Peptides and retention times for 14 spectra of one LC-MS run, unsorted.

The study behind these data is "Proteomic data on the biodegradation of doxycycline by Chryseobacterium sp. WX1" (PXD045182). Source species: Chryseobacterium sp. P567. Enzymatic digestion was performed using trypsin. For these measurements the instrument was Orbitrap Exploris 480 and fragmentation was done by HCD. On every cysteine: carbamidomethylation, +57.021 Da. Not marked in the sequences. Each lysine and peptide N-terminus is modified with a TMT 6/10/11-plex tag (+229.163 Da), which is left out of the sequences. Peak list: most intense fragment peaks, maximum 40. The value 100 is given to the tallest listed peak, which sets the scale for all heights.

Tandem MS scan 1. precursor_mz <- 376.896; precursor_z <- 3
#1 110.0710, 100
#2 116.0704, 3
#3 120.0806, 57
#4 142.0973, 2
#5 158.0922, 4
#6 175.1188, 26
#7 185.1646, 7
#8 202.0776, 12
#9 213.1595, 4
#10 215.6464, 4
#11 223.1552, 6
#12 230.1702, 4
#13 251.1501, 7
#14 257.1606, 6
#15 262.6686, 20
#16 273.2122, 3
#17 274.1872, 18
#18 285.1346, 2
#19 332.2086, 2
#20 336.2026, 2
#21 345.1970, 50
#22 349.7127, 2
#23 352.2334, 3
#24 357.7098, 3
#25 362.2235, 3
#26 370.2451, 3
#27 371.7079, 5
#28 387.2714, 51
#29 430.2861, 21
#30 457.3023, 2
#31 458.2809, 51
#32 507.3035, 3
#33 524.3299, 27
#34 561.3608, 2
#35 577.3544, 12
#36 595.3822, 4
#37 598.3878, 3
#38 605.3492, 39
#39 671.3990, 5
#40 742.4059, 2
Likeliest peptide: DIFHLVR
How sure: confident, 99%
Other candidates: -
Ions assigned:
Imm-H 110.0710
Imm-F 120.0806
y1-NH3 158.0922
y1 175.1188
int. LV-CO 185.1646
int. LV 213.1595
int. HL-CO 223.1552
whole tag 230.1702
int. HL 251.1501
y2-NH3 257.1606
y4++ 262.6686
y2 274.1872
int. FH 285.1346
y5++ 336.2026
b1 345.1970
y3-NH3 370.2451
b4++ 371.7079
y3 387.2714
a2 430.2861
b2 458.2809
y4-NH3 507.3035
y4 524.3299
a3 577.3544
b3 605.3492
y5 671.3990
b4 742.4059
Elution time: 31.6 minutes

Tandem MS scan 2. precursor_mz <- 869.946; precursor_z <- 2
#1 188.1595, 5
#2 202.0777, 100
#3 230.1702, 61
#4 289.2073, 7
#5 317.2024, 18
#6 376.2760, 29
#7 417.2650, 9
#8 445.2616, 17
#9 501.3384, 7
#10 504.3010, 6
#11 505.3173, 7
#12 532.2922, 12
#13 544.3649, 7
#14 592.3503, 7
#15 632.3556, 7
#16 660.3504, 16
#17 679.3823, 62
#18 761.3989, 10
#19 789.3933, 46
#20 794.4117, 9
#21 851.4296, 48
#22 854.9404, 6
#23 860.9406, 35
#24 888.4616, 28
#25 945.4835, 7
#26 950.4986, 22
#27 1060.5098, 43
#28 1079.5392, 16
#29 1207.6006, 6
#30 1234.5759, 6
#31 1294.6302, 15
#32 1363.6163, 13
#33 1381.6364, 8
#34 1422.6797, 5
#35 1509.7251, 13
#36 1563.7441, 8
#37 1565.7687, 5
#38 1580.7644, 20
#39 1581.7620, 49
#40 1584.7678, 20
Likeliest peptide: SQSQEVGDSSEK
How sure: confident, 99%
Other candidates: -
Ions assigned:
whole tag 230.1702
a1 289.2073
b1 317.2024
y1 376.2760
a2 417.2650
b2 445.2616
a3 504.3010
y2 505.3173
b3 532.2922
y3 592.3503
a4 632.3556
b4 660.3504
y4 679.3823
a5 761.3989
b5 789.3933
y5 794.4117
y6 851.4296
precursor-H2O++ 860.9406
b6 888.4616
b7 945.4835
y7 950.4986
b8 1060.5098
y8 1079.5392
y9 1207.6006
b10 1234.5759
y10 1294.6302
b11 1363.6163
y11 1422.6797
Elution time: 13.2 minutes

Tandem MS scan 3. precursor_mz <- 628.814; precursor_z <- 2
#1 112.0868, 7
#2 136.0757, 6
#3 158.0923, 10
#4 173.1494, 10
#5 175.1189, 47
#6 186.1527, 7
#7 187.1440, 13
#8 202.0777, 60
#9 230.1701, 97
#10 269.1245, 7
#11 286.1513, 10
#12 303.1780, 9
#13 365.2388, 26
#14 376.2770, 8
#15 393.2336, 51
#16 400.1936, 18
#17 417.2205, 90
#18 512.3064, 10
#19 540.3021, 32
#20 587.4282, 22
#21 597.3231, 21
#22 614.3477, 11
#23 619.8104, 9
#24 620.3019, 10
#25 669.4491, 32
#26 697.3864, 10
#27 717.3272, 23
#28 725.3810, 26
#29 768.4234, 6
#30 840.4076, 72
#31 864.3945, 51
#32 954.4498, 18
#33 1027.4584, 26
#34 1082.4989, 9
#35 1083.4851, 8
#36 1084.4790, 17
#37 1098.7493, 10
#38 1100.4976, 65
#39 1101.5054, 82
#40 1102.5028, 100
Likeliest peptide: YFGQDNQR
How sure: confident, 99%
Other candidates: -
Ions assigned:
Imm-R-NH3 112.0868
Imm-Y 136.0757
y1-NH3 158.0923
y1 175.1189
whole tag 230.1701
y2-NH3 286.1513
y2 303.1780
a1 365.2388
b1 393.2336
y3-NH3 400.1936
y3 417.2205
a2 512.3064
b2 540.3021
b3 597.3231
precursor-H2O++ 619.8104
precursor-NH3++ 620.3019
a4 697.3864
y6 717.3272
b4 725.3810
b5 840.4076
y7 864.3945
b6 954.4498
Elution time: 17.0 minutes

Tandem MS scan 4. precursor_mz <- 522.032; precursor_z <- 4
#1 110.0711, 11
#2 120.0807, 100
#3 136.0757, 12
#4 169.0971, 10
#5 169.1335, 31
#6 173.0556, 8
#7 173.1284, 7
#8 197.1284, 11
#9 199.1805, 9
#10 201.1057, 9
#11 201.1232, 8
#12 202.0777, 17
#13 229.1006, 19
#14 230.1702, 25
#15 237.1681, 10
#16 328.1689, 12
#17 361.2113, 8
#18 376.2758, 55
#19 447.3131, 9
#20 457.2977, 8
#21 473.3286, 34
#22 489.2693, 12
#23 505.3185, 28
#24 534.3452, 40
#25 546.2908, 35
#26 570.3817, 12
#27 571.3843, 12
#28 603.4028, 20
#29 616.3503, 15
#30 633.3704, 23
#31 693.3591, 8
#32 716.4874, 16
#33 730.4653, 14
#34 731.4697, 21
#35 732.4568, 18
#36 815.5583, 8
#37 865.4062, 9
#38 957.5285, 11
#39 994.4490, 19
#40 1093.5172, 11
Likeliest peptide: MQGFGDEVFIVQEK
How sure: confident, 99%
Other candidates: -
Ions assigned:
Imm-F 120.0807
int. GD 173.0556
whole tag 230.1702
b1 361.2113
y1 376.2758
b2 489.2693
y2 505.3185
b3 546.2908
y3-NH3 616.3503
b4 693.3591
b6 865.4062
b7 994.4490
b8 1093.5172
Elution time: 39.4 minutes

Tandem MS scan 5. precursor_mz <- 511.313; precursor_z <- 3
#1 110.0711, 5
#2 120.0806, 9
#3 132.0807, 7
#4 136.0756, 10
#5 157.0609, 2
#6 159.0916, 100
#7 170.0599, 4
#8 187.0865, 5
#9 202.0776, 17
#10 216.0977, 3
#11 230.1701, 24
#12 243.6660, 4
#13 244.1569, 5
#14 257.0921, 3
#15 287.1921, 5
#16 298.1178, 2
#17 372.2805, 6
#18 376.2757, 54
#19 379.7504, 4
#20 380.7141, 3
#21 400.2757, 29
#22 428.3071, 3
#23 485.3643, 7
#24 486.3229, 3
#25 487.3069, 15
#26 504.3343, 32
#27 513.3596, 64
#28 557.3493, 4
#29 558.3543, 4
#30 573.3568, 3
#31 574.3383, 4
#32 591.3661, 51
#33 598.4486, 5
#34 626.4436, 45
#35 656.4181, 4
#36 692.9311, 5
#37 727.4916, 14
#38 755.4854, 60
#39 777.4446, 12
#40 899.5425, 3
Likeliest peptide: GLLLEWSQK
How sure: confident, 99%
Other candidates: -
Ions assigned:
Imm-W 159.0916
int. SQ 216.0977
whole tag 230.1701
y2-NH3++ 244.1569
b1 287.1921
a2 372.2805
y1 376.2757
y4-NH3++ 380.7141
b2 400.2757
a3 485.3643
y2-H2O 486.3229
y2-NH3 487.3069
y2 504.3343
b3 513.3596
y3-H2O 573.3568
y3-NH3 574.3383
y3 591.3661
a4 598.4486
b4 626.4436
a5 727.4916
b5 755.4854
y4 777.4446
Elution time: 40.1 minutes

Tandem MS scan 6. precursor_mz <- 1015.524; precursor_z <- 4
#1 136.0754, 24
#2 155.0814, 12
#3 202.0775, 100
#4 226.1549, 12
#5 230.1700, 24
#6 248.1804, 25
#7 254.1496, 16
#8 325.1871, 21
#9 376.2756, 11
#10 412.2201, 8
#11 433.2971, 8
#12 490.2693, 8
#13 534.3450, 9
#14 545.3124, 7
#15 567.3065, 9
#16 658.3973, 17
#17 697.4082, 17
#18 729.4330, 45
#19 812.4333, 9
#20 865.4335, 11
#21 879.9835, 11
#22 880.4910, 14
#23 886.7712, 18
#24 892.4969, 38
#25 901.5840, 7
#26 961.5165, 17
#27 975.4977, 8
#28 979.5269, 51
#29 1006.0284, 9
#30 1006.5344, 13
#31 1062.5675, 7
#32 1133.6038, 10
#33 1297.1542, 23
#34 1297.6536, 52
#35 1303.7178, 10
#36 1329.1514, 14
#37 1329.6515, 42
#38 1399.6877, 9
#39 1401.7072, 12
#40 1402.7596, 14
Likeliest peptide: DLSLAYSPGVAVPCM[Oxidation]EIHDKPETVYDYTGK
How sure: confident, 99%
Other candidates: -
Ions assigned:
Imm-Y 136.0754
int. PG 155.0814
whole tag 230.1700
int. PGV 254.1496
int. PGVA 325.1871
y1 376.2756
y2 433.2971
y3 534.3450
b3 545.3124
b4 658.3973
y4 697.4082
b5 729.4330
y5 812.4333
y11++ 879.9835
y11++ iso1 880.4910
b6 892.4969
b7-H2O 961.5165
y6 975.4977
b7 979.5269
y13++ 1006.0284
y13++ iso1 1006.5344
y14++ 1062.5675
b9 1133.6038
y18-CH4SO++ 1297.1542
y18-CH4SO++ iso1 1297.6536
b11 1303.7178
y18++ 1329.1514
y18++ iso1 1329.6515
y10 1401.7072
Elution time: 35.8 minutes

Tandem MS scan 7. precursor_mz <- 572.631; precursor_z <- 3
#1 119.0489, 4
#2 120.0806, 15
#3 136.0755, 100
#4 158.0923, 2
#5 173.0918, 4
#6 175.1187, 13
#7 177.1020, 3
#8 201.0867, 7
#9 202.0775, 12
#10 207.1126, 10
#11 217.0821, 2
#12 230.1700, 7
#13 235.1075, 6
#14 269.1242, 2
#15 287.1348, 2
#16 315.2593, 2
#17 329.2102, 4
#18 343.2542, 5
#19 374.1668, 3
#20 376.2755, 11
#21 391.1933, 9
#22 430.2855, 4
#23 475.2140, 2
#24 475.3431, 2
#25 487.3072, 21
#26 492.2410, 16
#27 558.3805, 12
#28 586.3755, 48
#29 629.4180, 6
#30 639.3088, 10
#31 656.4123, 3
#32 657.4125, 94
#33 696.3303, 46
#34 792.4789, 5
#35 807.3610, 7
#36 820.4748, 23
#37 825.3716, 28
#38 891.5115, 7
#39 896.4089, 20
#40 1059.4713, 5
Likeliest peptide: LSGVAYAEGFTSER
How sure: confident, 99%
Other candidates: -
Ions assigned:
Imm-F 120.0806
Imm-Y 136.0755
y1-NH3 158.0923
int. AE-CO 173.0918
y1 175.1187
int. AE 201.0867
int. AY-CO 207.1126
int. SE 217.0821
whole tag 230.1700
int. AY 235.1075
y2-NH3 287.1348
a1 315.2593
b1 343.2542
y3-NH3 374.1668
y3 391.1933
b2 430.2855
y4-NH3 475.2140
b3 487.3072
y4 492.2410
a4 558.3805
b4 586.3755
a5 629.4180
y5 639.3088
b5 657.4125
y6 696.3303
a6 792.4789
y7-H2O 807.3610
b6 820.4748
y7 825.3716
b7 891.5115
y8 896.4089
y9 1059.4713
Elution time: 32.2 minutes

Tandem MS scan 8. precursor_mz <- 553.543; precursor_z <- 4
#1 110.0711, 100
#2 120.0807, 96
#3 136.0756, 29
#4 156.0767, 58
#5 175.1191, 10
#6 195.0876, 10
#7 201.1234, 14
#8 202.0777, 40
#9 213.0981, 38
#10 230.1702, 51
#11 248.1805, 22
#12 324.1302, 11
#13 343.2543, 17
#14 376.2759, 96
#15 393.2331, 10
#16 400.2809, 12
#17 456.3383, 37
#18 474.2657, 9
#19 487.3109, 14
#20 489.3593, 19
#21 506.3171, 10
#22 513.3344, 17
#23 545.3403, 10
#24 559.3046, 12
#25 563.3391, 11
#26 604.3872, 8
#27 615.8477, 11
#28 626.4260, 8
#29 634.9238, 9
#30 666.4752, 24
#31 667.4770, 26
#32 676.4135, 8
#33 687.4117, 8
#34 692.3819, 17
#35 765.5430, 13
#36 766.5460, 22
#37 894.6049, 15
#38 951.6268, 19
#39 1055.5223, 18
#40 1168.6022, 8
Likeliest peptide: YLGETFDIHGGGMDLK
How sure: confident, 99%
Other candidates: -
Ions assigned:
Imm-H 110.0711
Imm-F 120.0807
Imm-Y 136.0756
int. HG 195.0876
whole tag 230.1702
y1 376.2759
b1 393.2331
y2 489.3593
b2 506.3171
b3 563.3391
y3 604.3872
b4 692.3819
b7 1055.5223
b8 1168.6022
Elution time: 35.8 minutes

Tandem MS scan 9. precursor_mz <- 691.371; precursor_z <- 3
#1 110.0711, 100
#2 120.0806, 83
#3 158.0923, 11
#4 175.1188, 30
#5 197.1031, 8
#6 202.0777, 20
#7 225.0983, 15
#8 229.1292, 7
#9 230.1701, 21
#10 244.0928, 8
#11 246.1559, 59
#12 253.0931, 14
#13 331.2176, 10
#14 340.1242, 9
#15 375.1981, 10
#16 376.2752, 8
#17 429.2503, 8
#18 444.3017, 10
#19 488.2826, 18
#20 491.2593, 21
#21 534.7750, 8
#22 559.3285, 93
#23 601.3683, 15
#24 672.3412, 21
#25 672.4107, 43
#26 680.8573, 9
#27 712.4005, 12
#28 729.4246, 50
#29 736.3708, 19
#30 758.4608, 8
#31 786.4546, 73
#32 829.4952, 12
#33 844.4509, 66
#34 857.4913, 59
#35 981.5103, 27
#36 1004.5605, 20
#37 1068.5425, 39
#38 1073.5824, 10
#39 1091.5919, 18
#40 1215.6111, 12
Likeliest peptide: TLDLNAFSHDQILEAR
How sure: confident, 99%
Other candidates: -
Ions assigned:
Imm-H 110.0711
Imm-F 120.0806
y1-NH3 158.0923
y1 175.1188
int. SH-CO 197.1031
int. SH 225.0983
y2-NH3 229.1292
whole tag 230.1701
int. DQ 244.0928
y2 246.1559
int. HD 253.0931
b1 331.2176
int. SHD 340.1242
y3 375.1981
b2 444.3017
y4 488.2826
y8++ 491.2593
y9++ 534.7750
b3 559.3285
y5 601.3683
b10++ 672.3412
b4 672.4107
y6-NH3 712.4005
y6 729.4246
b11++ 736.3708
a5 758.4608
b5 786.4546
a6 829.4952
y7 844.4509
b6 857.4913
y8 981.5103
b7 1004.5605
y9 1068.5425
b8-H2O 1073.5824
b8 1091.5919
y10 1215.6111
Elution time: 36.1 minutes

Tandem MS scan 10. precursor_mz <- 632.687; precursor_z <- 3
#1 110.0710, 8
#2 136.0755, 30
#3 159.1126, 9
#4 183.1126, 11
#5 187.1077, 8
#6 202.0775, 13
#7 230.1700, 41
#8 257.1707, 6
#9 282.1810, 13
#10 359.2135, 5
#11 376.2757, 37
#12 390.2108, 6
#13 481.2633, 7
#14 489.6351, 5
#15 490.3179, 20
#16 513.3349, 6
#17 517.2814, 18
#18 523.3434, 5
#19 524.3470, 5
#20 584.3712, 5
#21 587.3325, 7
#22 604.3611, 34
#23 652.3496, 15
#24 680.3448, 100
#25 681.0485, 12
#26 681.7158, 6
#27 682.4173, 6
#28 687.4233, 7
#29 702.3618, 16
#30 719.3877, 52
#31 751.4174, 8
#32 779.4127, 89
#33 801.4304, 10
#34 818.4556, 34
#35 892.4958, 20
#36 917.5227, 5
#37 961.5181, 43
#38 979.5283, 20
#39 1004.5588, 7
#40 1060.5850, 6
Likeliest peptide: ETGYVLSVVDNNK
How sure: confident, 99%
Other candidates: -
Ions assigned:
Imm-Y 136.0755
int. SV-CO 159.1126
int. SV 187.1077
whole tag 230.1700
b1 359.2135
y1 376.2757
y2 490.3179
b3 517.2814
y3-NH3 587.3325
y3 604.3611
a4 652.3496
b4 680.3448
y4-NH3 702.3618
y4 719.3877
a5 751.4174
b5 779.4127
y5-NH3 801.4304
y5 818.4556
b6 892.4958
y6 917.5227
b7-H2O 961.5181
b7 979.5283
y7 1004.5588
b8-H2O 1060.5850
Elution time: 33.9 minutes

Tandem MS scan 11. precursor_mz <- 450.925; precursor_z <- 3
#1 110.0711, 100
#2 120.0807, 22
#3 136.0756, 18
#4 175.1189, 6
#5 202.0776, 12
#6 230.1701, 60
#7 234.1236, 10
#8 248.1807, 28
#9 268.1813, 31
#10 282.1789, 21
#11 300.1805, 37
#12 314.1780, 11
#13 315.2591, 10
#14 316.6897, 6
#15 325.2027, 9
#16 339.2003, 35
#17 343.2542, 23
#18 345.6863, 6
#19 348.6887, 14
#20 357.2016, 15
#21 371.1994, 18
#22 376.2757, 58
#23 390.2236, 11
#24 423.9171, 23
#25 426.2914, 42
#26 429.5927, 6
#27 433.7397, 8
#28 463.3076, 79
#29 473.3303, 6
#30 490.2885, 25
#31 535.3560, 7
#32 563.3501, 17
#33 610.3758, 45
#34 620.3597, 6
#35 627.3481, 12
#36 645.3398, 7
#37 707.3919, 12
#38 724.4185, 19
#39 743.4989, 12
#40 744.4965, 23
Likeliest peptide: LM[Oxidation]HNFSK
How sure: confident, 99%
Other candidates: -
Ions assigned:
Imm-H 110.0711
Imm-F 120.0807
whole tag 230.1701
b3++ 314.1780
a1 315.2591
b1 343.2542
b4++ 371.1994
y1 376.2757
b2-CH4SO 426.2914
precursor-CH4SO+++ 429.5927
y2 463.3076
b2 490.2885
b3-CH4SO 563.3501
y3 610.3758
b3 627.3481
y4-NH3 707.3919
y4 724.4185
Elution time: 18.8 minutes

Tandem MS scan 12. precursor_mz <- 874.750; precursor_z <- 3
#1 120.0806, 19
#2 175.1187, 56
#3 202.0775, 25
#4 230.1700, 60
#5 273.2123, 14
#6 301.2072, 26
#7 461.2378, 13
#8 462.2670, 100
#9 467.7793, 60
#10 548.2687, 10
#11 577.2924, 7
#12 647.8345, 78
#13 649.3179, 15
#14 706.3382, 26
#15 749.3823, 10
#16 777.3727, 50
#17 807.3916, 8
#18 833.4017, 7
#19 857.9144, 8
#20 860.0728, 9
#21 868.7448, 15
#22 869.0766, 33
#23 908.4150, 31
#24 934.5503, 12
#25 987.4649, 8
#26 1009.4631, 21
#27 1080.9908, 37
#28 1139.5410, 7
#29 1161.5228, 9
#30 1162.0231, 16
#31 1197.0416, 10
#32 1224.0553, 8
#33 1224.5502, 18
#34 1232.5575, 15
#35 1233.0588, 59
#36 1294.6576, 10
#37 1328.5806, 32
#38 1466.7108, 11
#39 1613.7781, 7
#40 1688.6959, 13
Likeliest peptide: ACSTGAMTFGDMNDKDSSIR
How sure: confident, 99%
Other candidates: -
Ions assigned:
Imm-F 120.0806
y1 175.1187
whole tag 230.1700
a1 273.2123
b1 301.2072
b2 461.2378
y4 462.2670
y6++ 467.7793
b3 548.2687
y5 577.2924
y9++ 647.8345
b4 649.3179
b5 706.3382
a6 749.3823
b6 777.3727
y12++ 807.3916
y13++ 857.9144
precursor-H2O+++ 868.7448
precursor-NH3+++ 869.0766
b7 908.4150
y6 934.5503
y16++ 987.4649
b8 1009.4631
b16++ 1080.9908
y19++ 1161.5228
y19++ iso1 1162.0231
y9 1294.6576
b11 1328.5806
y11 1466.7108
y12 1613.7781
b14 1688.6959
Elution time: 27.9 minutes

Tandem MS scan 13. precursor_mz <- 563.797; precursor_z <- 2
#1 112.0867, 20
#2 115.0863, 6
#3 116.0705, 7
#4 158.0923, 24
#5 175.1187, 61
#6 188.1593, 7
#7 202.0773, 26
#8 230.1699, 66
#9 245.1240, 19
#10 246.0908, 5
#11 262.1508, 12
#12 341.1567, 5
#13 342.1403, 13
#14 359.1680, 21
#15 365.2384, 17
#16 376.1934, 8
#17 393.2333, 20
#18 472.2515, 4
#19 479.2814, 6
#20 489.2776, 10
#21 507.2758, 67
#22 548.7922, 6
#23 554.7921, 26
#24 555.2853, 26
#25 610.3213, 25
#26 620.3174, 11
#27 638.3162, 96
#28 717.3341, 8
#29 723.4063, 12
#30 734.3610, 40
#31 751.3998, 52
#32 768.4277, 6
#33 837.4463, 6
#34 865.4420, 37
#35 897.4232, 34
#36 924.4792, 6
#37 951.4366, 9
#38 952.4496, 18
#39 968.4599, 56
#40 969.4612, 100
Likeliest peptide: YNMLNSR
How sure: confident, 99%
Other candidates: -
Ions assigned:
Imm-R-NH3 112.0867
y1-NH3 158.0923
y1 175.1187
whole tag 230.1699
y2-NH3 245.1240
int. NM 246.0908
y2 262.1508
y3-NH3 359.1680
a1 365.2384
y3 376.1934
b1 393.2333
y4-NH3 472.2515
a2 479.2814
y4 489.2776
b2 507.2758
precursor-H2O++ 554.7921
precursor-NH3++ 555.2853
a3 610.3213
y5 620.3174
b3 638.3162
y6-NH3 717.3341
a4 723.4063
y6 734.3610
b4 751.3998
a5 837.4463
b5 865.4420
Elution time: 20.3 minutes

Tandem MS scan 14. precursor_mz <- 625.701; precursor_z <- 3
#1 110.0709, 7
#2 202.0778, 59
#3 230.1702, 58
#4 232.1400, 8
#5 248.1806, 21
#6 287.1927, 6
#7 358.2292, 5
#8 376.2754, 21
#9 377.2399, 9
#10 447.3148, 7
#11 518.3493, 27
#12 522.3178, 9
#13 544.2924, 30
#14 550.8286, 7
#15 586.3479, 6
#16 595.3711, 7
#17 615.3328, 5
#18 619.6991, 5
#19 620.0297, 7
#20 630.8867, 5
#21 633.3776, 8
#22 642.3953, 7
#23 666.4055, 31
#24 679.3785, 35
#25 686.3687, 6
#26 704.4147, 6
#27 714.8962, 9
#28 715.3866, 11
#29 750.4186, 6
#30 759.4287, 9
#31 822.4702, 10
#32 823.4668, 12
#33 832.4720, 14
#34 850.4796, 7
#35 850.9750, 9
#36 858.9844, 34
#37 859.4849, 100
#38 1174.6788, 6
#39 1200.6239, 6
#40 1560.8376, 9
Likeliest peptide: GAADAAKGAADAAK
How sure: confident, 99%
Other candidates: -
Ions assigned:
whole tag 230.1702
b1 287.1927
b2 358.2292
y1 376.2754
y2 447.3148
y3 518.3493
b7++ 522.3178
b4 544.2924
b8++ 550.8286
b9++ 586.3479
y8++ 595.3711
b5 615.3328
precursor-H2O+++ 619.6991
precursor-NH3+++ 620.0297
y9++ 630.8867
y4 633.3776
y10++ 666.4055
b11++ 679.3785
b6 686.3687
y5 704.4147
b12++ 714.8962
b13++ 750.4186
y12++ 759.4287
y7 832.4720
Elution time: 18.7 minutes